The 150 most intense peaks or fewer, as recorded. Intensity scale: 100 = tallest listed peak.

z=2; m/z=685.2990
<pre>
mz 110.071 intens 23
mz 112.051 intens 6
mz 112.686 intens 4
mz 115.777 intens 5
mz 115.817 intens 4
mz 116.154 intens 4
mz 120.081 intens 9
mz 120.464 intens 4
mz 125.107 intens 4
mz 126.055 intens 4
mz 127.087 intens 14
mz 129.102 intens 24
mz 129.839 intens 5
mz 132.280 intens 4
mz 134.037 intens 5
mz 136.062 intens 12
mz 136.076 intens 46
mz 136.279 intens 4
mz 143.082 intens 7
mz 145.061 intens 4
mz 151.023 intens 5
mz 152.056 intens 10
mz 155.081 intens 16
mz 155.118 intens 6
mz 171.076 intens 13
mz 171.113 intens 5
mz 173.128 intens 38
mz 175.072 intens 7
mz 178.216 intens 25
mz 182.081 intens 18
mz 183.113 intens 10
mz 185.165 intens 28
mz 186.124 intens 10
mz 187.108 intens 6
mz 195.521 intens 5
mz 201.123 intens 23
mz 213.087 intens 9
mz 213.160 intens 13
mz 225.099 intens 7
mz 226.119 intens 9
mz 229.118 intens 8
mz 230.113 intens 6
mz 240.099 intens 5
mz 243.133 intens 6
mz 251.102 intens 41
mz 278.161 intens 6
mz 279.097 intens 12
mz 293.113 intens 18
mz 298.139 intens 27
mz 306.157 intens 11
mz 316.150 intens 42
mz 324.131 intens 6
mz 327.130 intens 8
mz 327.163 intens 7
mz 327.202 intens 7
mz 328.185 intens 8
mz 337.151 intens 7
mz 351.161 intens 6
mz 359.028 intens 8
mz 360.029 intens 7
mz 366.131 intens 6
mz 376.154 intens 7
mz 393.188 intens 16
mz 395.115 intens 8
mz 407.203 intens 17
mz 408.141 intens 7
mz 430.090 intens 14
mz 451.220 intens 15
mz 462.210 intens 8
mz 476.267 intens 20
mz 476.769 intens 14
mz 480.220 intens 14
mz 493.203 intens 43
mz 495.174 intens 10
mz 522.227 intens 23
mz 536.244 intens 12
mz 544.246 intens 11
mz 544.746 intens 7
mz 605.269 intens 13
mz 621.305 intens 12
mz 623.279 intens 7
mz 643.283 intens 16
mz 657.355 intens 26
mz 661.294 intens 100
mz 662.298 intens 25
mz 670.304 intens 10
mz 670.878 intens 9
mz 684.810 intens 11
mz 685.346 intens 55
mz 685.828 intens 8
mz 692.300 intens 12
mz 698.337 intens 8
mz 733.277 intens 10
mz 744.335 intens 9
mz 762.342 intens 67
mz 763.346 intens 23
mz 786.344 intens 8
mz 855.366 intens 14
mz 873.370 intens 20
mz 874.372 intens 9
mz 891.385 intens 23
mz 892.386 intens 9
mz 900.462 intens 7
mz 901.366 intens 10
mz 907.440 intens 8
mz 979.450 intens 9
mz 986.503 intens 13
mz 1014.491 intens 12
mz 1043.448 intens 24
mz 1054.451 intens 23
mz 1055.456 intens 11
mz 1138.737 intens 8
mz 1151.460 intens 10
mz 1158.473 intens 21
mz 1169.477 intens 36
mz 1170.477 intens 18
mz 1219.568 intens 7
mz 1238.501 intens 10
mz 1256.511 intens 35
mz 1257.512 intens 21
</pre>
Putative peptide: LSDYETPAHSSY
Est. probability: 0.99
Chemical formula: C60H84N14O23
Calculated monoisotopic mass: 1368.5834 Da
Precursor error: +0.1 ppm
Matched intensity: 52%
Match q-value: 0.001
Protein match: FERM domain-containing protein 4B (FRMD4B, Q9Y2L6)
Position in protein: 968-979
Organism: Homo sapiens
Assignments: 182.081 y1 +Y; 493.203 y4 +HSS; 661.294 y6 +PA; 762.342 y7 +T; 891.385 y8 +E; 1054.451 y9 +Y; 1169.477 y10 +D; 1256.511 y11 +S; 201.123 b2 +LS; 316.150 b3 +D; 251.102 y2-18; 643.283 y6-18; 744.335 y7-18; 873.370 y8-18; 1151.460 y10-18; 1238.501 y11-18; 183.113 b2-18; 298.139 b3-18; 173.128 a2; 175.072 internal SS; 225.099 internal HS; 279.097 internal DY; 293.113 internal YE; 306.157 internal PAH; 366.131 internal SDY; 393.188 internal PAHS; 407.203 internal TPAH; 408.141 internal DYE; 480.220 internal PAHSS; 495.174 internal SDYE; 110.071 imm. H; 136.076 imm. Y; 662.298 y6 isotope; 763.346 y7 isotope; 874.372 y8-18 isotope; 892.386 y8 isotope; 1055.456 y9 isotope; 1170.477 y10 isotope; 1257.512 y11 isotope

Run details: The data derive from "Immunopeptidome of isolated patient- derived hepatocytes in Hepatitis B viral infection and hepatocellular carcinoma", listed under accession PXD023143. The biological material was derived from Homo sapiens. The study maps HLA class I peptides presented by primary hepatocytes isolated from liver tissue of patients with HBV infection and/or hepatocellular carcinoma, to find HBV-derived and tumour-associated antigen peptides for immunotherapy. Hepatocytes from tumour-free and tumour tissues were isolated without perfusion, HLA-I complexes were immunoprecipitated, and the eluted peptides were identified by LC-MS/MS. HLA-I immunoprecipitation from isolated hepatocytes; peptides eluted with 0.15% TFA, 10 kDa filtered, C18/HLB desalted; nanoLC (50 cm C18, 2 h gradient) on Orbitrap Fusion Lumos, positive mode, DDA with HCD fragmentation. Sample details: extract: HLA-I bound peptides (immunoprecipitation). Note that the peptides were measured with no protease digestion. Spectra were recorded on Orbitrap Fusion Lumos using HCD fragmentation.